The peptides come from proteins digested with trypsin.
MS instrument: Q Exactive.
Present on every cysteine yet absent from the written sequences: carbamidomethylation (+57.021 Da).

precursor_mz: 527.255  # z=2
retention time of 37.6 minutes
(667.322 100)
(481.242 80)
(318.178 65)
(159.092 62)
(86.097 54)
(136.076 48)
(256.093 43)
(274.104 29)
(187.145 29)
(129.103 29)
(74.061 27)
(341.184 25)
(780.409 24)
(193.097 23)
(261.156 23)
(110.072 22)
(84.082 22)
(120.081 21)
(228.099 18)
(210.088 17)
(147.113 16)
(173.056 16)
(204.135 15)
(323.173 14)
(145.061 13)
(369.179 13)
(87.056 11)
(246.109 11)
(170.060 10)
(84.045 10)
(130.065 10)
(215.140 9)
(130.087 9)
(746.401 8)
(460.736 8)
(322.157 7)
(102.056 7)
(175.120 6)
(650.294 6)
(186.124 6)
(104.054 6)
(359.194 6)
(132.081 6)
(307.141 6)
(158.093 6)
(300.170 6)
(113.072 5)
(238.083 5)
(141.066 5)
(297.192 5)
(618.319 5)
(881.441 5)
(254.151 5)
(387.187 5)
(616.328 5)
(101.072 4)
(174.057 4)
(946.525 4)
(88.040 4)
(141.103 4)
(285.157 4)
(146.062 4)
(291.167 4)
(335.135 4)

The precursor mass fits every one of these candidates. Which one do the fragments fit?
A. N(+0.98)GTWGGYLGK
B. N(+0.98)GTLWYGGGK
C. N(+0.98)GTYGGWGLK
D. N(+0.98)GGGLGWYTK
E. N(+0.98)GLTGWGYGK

Option: B; peptide: N(+0.98)GTLWYGGGK. Matched b and y ion counts: 6 for A, 10 for B, 5 for C, 3 for D and 6 for E.

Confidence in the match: confident, 99%
Fragment ions: 74.061 imm(T) | 84.082 imm(K-17) | 86.097 imm(L/I) | 88.040 a1 | 129.103 y1-18 | 130.087 y1-17 | 136.076 imm(Y) | 145.061 a2 | 147.113 y1 | 159.092 imm(W) | 173.056 b2 | 186.124 y2-18 | 187.145 int(TL-28) | 204.135 y2 | 215.140 int(TL) | 246.109 a3 | 256.093 b3-18 | 261.156 y3 | 274.104 b3 | 300.170 y4-18 | 318.178 y4 | 335.135 int(YGGG) | 359.194 a4 | 369.179 b4-18 | 387.187 b4 | 460.736 y9-18^2+ | 481.242 y5 | 650.294 y6-17 | 667.322 y6 | 780.409 y7